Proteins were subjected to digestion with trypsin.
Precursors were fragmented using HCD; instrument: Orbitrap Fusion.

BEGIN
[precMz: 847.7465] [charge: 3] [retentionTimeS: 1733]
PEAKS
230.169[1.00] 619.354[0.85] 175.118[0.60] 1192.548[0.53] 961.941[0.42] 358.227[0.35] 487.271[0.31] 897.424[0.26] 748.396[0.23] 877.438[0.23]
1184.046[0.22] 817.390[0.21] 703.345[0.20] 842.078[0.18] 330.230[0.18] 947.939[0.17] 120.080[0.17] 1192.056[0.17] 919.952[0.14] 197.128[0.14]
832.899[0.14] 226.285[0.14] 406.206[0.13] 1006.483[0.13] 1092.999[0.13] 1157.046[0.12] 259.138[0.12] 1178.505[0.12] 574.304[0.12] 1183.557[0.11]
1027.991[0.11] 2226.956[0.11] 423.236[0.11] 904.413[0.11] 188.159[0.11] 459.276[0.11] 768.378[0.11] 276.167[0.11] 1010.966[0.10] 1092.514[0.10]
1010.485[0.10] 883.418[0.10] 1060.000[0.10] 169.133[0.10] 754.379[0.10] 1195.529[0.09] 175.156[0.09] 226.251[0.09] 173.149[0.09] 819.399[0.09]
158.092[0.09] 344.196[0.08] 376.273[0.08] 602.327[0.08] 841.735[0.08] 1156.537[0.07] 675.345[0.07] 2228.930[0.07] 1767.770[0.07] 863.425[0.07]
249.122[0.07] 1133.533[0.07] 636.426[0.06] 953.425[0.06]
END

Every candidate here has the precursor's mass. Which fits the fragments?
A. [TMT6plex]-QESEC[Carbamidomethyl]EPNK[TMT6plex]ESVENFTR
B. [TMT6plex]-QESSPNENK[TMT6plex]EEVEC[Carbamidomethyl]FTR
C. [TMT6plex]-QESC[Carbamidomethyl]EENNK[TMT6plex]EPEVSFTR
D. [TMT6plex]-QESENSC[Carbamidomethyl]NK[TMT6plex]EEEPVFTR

Answer D: [TMT6plex]-QESENSC[Carbamidomethyl]NK[TMT6plex]EEEPVFTR. Per candidate, the matched b and y ions number 13 for A, 11 for B, 11 for C and 26 for D.

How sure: 0.99
Peaks accounted for: intact tag = 230.169 | y5 = 619.354 | y1 = 175.118 | b12++ = 961.941 | b1 = 358.227 | b2 = 487.271 | b11++ = 897.424 | y6 = 748.396 | y7 = 877.438 | b16++ = 1184.046 | b5 = 817.390 | b4 = 703.345 | prec-NH3+++ = 842.078 | a1 = 330.230 | imm. F = 120.080 | y13++ = 919.952 | internal PV = 197.128 | b10++ = 832.899 | y3-NH3 = 406.206 | y8 = 1006.483 | y2-NH3 = 259.138 | b8 = 1178.505 | b3 = 574.304 | y15++ = 1027.991 | y3 = 423.236 | b6 = 904.413 | a2 = 459.276 | b9++ = 768.378 | y2 = 276.167 | y16++ = 1092.514 | b13++ = 1010.485 | b14++ = 1060.000 | internal PV-CO = 169.133 | y11++ = 819.399 | y1-NH3 = 158.092 | internal PVF = 344.196 | y5-NH3 = 602.327 | prec-H2O+++ = 841.735 | a4 = 675.345 | internal FT = 249.122 | b15++ = 1133.533 | b12-NH3++ = 953.425